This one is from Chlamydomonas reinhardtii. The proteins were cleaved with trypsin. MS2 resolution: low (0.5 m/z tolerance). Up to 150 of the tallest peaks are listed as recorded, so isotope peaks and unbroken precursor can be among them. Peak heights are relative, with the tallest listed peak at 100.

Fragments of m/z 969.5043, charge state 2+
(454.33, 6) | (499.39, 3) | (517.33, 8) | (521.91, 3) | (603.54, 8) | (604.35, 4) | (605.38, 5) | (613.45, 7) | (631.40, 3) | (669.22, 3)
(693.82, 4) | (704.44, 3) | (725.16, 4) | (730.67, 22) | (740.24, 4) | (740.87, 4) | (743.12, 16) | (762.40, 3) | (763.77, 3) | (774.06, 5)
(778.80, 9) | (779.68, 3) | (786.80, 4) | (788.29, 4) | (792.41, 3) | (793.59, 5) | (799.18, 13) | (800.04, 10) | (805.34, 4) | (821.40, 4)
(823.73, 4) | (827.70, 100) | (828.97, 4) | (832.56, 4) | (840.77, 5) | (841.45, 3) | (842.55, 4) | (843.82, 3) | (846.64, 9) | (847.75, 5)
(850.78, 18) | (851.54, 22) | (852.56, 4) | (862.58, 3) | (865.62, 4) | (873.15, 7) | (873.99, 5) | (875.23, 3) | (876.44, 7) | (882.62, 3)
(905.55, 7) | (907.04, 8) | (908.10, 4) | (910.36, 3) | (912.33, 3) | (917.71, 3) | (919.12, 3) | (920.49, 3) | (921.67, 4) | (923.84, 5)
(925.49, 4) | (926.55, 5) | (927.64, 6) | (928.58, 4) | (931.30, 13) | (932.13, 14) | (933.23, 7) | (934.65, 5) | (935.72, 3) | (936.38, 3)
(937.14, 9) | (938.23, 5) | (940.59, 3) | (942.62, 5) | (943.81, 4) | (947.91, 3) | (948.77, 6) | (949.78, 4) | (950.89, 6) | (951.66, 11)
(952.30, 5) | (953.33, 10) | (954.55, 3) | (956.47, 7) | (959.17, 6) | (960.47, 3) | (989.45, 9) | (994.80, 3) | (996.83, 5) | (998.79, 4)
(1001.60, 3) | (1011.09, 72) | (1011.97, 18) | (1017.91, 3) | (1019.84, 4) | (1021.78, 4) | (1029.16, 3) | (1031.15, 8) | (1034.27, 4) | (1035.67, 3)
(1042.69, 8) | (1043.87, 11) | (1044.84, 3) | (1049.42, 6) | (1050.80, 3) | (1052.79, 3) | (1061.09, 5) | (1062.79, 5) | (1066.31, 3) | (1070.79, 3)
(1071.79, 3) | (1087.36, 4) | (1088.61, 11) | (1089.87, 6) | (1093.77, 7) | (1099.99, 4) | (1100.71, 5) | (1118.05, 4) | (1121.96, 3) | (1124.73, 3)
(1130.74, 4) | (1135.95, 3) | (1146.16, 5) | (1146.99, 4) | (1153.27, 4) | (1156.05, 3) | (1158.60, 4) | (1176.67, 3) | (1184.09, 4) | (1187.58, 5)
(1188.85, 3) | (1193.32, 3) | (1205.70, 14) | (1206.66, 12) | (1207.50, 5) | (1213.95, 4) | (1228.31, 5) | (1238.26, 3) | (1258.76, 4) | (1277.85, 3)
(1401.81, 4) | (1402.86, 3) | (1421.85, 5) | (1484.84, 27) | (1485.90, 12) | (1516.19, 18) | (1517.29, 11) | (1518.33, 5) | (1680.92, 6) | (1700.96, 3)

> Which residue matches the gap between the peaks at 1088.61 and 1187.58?
For a gap of 98.97, the match is valine (V), with residue mass 99.07.

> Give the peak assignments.
517.33 [y(5)], 631.40 [y(6)], 762.40 [y(7)], 876.44 [y(8)], 989.45 [y(9)], 1088.61 [y(10)], 1187.58 [y(11)], 1258.76 [y(12)], 1484.84 [y(14)], 743.12 [y(14)++], 1680.92 [y(16)], 454.33 [b(4)], 850.78 [b(8)], 1062.79 [b(10)], 1176.67 [b(11)], 1421.85 [b(13)], 832.56 [b(8)-H2O], 1485.90 [y(14) 13C]

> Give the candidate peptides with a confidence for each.
- KEPVPEAVVLNMNPDTGK	99%

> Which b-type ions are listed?
b4, b8, b10, b11 and b13.

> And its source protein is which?
Peptidylglycine alpha-amidating monooxygenase (PAM, A0A0S2C767), residues 388 to 405.